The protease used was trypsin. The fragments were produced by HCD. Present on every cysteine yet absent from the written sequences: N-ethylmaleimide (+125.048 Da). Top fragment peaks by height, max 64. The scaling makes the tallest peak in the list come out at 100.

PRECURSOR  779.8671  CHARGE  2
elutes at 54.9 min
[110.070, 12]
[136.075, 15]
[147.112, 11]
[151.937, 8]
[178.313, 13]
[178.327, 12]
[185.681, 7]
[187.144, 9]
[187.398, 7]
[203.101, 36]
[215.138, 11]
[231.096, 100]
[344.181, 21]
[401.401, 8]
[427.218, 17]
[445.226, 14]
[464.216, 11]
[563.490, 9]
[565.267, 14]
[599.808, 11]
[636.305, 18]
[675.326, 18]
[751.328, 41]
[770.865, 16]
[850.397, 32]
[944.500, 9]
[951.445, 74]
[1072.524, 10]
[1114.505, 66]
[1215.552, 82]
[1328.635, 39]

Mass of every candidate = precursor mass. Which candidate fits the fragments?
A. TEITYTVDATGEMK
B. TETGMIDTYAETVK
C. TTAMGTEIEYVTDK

Candidate A, TEITYTVDATGEMK. Matching b and y ions: 13 for A, 3 for B and 2 for C.

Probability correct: 0.99
Peak annotations: 147.112 y1 | 464.216 y4 | 565.267 y5 | 636.305 y6 | 751.328 y7 | 850.397 y8 | 951.445 y9 | 1114.505 y10 | 1215.552 y11 | 1328.635 y12 | 231.096 b2 | 344.181 b3 | 445.226 b4 | 427.218 b4-H2O | 203.101 a2 | 770.865 p-H2O^2 | 187.144 int(IT-CO) | 215.138 int(IT) | 136.075 imm(Y)